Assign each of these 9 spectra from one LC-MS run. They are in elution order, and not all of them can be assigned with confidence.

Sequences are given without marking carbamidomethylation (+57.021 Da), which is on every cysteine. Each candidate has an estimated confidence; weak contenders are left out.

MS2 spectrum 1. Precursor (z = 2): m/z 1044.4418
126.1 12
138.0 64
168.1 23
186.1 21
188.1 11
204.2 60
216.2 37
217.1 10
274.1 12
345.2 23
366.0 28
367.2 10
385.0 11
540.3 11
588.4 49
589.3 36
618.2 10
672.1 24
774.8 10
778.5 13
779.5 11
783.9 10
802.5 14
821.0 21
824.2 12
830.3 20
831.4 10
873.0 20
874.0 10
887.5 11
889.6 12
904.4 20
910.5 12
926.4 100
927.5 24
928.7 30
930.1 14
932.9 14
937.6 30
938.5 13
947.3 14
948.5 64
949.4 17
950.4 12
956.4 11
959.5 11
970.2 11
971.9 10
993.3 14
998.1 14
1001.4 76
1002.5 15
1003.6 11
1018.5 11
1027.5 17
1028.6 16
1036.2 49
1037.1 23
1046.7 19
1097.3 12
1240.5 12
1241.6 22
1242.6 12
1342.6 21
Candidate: SQESGEETGSQENHPQESK (0.55); alternatively anything else (0.45)
Peak identities: 588.4 = y5, 1240.5 = y11, 216.2 = b2, 345.2 = b3, 618.2 = b6, 830.3 = b8-H2O, 887.5 = b9-H2O, 188.1 = a2

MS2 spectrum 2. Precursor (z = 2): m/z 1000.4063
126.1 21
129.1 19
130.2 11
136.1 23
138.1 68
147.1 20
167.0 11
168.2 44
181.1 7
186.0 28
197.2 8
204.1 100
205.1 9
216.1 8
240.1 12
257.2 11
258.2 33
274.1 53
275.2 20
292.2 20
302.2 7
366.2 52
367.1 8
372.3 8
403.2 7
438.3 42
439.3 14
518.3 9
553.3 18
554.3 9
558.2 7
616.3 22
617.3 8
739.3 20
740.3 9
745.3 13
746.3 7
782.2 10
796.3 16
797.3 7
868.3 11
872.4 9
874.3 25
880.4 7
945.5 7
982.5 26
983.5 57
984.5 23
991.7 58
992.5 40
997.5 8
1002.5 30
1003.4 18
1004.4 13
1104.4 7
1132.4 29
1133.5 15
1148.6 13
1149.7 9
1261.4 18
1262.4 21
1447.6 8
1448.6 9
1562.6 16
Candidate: SQREDEEEEEGEN[Deamidated]YQK (0.99)
Peak identities: 147.1 = y1, 275.2 = y2, 438.3 = y3, 553.3 = y4, 739.3 = y6, 868.3 = y7, 997.5 = y8, 216.1 = b2, 372.3 = b3, 616.3 = b5, 745.3 = b6, 874.3 = b7, 1003.4 = b8, 1132.4 = b9, 1261.4 = b10, 1447.6 = b12, 1562.6 = b13, 129.1 = y1-H2O, 257.2 = y2-H2O, 1104.4 = a9, 991.7 = precursor-H2O++, 136.1 = immonium Y, 439.3 = y3 iso1, 617.3 = b5 iso1, 740.3 = y6 iso1, 746.3 = b6 iso1, 1004.4 = b8 iso1, 1133.5 = b9 iso1

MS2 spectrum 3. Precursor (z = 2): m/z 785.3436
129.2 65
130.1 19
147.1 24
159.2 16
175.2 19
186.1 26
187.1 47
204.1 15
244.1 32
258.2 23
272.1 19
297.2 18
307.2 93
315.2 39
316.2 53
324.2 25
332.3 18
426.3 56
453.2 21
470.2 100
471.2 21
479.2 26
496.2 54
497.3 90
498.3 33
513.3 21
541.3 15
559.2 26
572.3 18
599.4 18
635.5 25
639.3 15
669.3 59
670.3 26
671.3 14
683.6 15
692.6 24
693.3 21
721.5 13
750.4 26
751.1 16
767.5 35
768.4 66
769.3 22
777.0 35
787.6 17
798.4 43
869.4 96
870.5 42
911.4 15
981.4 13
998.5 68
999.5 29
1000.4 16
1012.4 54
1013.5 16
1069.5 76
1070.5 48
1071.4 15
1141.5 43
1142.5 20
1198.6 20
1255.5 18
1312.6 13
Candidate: GEAGGQ[Deamidated]AEAEGDAPGPR (0.95)
Peak identities: 175.2 = y1, 272.1 = y2, 426.3 = y4, 497.3 = y5, 669.3 = y7, 798.4 = y8, 869.4 = y9, 998.5 = y10, 1069.5 = y11, 1198.6 = y12, 1255.5 = y13, 1312.6 = y14, 187.1 = b2, 258.2 = b3, 315.2 = b4, 572.3 = b7, 479.2 = y5-H2O, 981.4 = y10-NH3, 297.2 = b4-H2O, 159.2 = a2, 498.3 = y5 iso1, 670.3 = y7 iso1, 870.5 = y9 iso1, 999.5 = y10 iso1, 1070.5 = y11 iso1

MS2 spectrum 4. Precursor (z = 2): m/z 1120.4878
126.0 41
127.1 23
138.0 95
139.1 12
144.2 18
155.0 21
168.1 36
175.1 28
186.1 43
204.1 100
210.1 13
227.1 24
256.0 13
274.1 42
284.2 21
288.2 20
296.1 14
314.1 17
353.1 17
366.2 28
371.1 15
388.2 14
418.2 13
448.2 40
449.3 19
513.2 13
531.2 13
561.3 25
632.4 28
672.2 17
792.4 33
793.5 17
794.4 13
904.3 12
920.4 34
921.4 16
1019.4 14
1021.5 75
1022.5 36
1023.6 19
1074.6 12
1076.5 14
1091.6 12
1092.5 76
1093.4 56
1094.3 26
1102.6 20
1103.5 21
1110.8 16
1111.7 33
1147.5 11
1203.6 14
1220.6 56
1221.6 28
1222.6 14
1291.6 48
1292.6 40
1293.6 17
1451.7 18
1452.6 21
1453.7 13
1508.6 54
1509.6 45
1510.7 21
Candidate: GPESCSLGCAQATQCALCLR at M+1 (0.85); alternatively anything else (0.15)
Peak identities: 175.1 = y1, 288.2 = y2, 448.2 = y3, 561.3 = y4, 632.4 = y5, 792.4 = y6, 920.4 = y7, 1021.5 = y8, 1092.5 = y9, 1220.6 = y10, 1291.6 = y11, 1451.7 = y12, 1508.6 = y13, 1091.6 = y19++, 155.0 = b2, 284.2 = b3, 371.1 = b4, 531.2 = b5, 1019.4 = b10, 1147.5 = b11, 1203.6 = y10-NH3, 353.1 = b4-H2O, 513.2 = b5-H2O, 256.0 = a3, 1110.8 = precursor-H2O++, 793.5 = y6 iso1, 921.4 = y7 iso1, 1022.5 = y8 iso1, 1093.4 = y9 iso1, 1221.6 = y10 iso1, 1292.6 = y11 iso1, 1509.6 = y13 iso1

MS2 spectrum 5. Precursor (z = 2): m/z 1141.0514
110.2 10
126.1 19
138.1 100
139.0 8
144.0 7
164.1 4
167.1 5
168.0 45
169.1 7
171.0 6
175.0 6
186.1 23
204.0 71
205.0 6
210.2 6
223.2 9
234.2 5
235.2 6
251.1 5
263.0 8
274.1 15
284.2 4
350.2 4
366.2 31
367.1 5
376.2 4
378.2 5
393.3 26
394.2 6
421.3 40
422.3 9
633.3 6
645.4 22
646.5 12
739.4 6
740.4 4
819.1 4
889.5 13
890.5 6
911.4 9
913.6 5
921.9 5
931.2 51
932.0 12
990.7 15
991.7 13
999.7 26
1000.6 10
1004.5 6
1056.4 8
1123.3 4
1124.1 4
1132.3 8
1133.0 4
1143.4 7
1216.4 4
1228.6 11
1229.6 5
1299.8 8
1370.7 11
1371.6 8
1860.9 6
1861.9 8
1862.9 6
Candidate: AVIHPDYDAASHDQ[Deamidated]DIMLLR (0.95)
Peak identities: 175.0 = y1, 645.4 = y5, 889.5 = y7, 1004.5 = y8, 1228.6 = y10, 1370.7 = y12, 1860.9 = y16, 931.2 = y16++, 999.7 = y17++, 1056.4 = y18++, 171.0 = b2, 284.2 = b3, 421.3 = b4, 633.3 = b6, 911.4 = b8, 921.9 = y16-H2O++, 990.7 = y17-H2O++, 393.3 = a4, 1132.3 = precursor-H2O++, 110.2 = immonium H, 422.3 = b4 iso1, 646.5 = y5 iso1, 890.5 = y7 iso1, 1229.6 = y10 iso1, 1371.6 = y12 iso1, 1861.9 = y16 iso1

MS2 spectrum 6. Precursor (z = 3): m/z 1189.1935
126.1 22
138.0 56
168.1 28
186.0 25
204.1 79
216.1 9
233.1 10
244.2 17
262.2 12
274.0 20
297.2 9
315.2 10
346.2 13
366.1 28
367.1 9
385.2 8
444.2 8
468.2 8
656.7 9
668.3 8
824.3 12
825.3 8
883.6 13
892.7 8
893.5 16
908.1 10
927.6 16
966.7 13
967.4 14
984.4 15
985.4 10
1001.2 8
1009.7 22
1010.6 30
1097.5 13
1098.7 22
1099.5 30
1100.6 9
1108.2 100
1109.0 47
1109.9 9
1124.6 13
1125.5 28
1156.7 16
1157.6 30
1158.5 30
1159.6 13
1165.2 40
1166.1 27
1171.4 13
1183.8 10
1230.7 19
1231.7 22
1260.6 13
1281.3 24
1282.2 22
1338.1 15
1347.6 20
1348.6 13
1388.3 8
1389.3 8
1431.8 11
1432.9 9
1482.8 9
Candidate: VTNEGTTSTLTMNPVSFGNEHSYLCTATCESR at M+1 (0.35); alternatively VTNEGTTSTLTMNPVSFGN[Deamidated]EHSYLCTATCESR (0.30); alternatively VTNEGTTSTLTMN[Deamidated]PVSFGNEHSYLCTATCESR (0.20); alternatively anything else (0.15)
Peak identities (first sequence): 262.2 = y2, 824.3 = y7, 984.4 = y8, 1097.5 = y9, 1260.6 = y10, 1347.6 = y11, 966.7 = y16++, 1108.2 = y19++, 1165.2 = y20++, 1230.7 = y21++, 1281.3 = y22++, 1388.3 = y24++, 1431.8 = y25++, 315.2 = b3, 444.2 = b4, 244.2 = y2-H2O, 297.2 = b3-H2O, 967.4 = y8-NH3 or b19-H2O++, 985.4 = y8 iso1, 1348.6 = y11 iso1

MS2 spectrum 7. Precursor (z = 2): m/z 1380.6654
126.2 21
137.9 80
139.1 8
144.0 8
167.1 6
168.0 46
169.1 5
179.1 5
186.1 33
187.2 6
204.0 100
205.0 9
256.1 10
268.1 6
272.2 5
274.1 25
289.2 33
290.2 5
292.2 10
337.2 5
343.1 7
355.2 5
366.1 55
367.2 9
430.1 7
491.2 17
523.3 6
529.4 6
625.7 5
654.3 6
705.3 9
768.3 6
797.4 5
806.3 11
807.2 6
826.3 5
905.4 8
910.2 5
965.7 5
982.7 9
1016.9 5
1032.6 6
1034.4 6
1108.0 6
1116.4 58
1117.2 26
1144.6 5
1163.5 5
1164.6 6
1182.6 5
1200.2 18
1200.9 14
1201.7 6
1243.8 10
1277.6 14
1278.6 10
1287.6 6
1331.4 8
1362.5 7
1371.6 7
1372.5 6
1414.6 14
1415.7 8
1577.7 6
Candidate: VSSSPAPAVSWLYHNEEVTTISDNR at M+1 (0.85); alternatively anything else (0.15)
Peak identities: 289.2 = y2, 491.2 = y4, 705.3 = y6, 806.3 = y7, 905.4 = y8, 1034.4 = y9, 1163.5 = y10, 1277.6 = y11, 1414.6 = y12, 1577.7 = y13, 982.7 = y16++, 1116.4 = y19++, 1200.2 = y21++, 1243.8 = y22++, 274.1 = b3, 529.4 = b6, 1182.6 = b12, 272.2 = y2-NH3, 256.1 = b3-H2O, 343.1 = b4-H2O, 1164.6 = b12-H2O, 430.1 = a5, 768.3 = a9, 807.2 = y7 iso1, 1278.6 = y11 iso1, 1415.7 = y12 iso1

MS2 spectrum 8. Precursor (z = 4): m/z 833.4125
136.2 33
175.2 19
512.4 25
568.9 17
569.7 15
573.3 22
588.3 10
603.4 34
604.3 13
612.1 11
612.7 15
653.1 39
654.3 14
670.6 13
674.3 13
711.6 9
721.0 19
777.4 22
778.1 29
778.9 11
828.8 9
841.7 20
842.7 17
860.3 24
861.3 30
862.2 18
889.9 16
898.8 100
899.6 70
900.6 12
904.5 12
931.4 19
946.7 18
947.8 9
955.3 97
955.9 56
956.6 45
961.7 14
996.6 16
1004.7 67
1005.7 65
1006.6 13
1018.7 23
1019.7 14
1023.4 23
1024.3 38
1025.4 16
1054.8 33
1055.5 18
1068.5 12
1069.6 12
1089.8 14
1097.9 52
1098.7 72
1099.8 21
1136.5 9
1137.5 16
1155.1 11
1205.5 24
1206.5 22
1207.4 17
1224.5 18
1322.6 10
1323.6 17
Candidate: RMPCAEDYLSVVLNQ[Deamidated]LCVLHEKTPVSDR (0.50); alternatively RMPCAEDYLSVVLN[Deamidated]QLCVLHEKTPVSDR (0.25); alternatively anything else (0.25)
These differ only in where the modification sits.
Peak identities (first sequence): 175.2 = y1, 573.3 = y5, 674.3 = y6, 931.4 = y8, 1068.5 = y9, 721.0 = y12++, 777.4 = y13++, 898.8 = y15++, 955.3 = y16++, 1004.7 = y17++, 670.6 = y17+++, 1054.8 = y18++, 1097.9 = y19++, 860.3 = b7, 1023.4 = b8, 512.4 = b8++, 1136.5 = b9, 568.9 = b9++, 1322.6 = b11, 711.6 = b12++, 1205.5 = b10-H2O, 588.3 = a5, 136.2 = immonium Y

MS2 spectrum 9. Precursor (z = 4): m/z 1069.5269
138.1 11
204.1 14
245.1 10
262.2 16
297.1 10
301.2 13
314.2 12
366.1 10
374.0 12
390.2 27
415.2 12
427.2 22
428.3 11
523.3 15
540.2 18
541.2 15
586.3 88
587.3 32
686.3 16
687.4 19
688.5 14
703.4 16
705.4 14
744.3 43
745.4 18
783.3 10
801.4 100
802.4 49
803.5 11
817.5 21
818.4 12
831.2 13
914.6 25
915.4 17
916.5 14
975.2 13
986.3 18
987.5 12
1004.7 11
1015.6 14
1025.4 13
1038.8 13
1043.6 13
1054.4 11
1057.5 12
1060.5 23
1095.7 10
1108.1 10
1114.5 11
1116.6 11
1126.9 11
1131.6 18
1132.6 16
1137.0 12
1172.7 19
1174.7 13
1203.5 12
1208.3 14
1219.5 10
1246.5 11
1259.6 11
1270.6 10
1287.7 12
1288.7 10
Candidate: QGQIIYNWQGAQSTQ[Deamidated]DEVAASAILTAQLDEELGGTPVQSR at M+1 (0.45); alternatively QGQIIYNWQGAQSTQDEVAASAILTAQ[Deamidated]LDEELGGTPVQSR at M+1 (0.35); alternatively anything else (0.20)
Peak identities (first sequence): 262.2 = y2, 390.2 = y3, 586.3 = y5, 687.4 = y6, 744.3 = y7, 801.4 = y8, 914.6 = y9, 1043.6 = y10, 1172.7 = y11, 1287.7 = y12, 314.2 = b3, 427.2 = b4, 540.2 = b5, 703.4 = b6, 817.5 = b7, 1131.6 = b9, 1259.6 = b11, 1095.7 = b20++, 1174.7 = b22++, 1270.6 = y12-NH3, 297.1 = b3-NH3, 523.3 = b5-NH3, 686.3 = b6-NH3, 245.1 = y2-NH3 or y4++, 1114.5 = y22++ or b9-NH3, 587.3 = y5 iso1, 745.4 = y7 iso1, 802.4 = y8 iso1, 818.4 = b7 iso1, 915.4 = y9 iso1, 1132.6 = b9 iso1, 1288.7 = y12 iso1

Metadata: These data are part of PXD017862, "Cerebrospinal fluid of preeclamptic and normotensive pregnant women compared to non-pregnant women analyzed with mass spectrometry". The sample was taken from Homo sapiens. CSF (1 mL) taken before anesthetic administration, centrifuged within one hour, stored at -80 °C; label-free LC-MS/MS on an Orbitrap Fusion Lumos. Conditions of this sample: material: cerebrospinal fluid; clinical group: non-pregnant. The digestion used trypsin. Spectra were recorded on Orbitrap Fusion Lumos using HCD fragmentation. Low-resolution MS/MS; allow 0.5 m/z on fragment masses.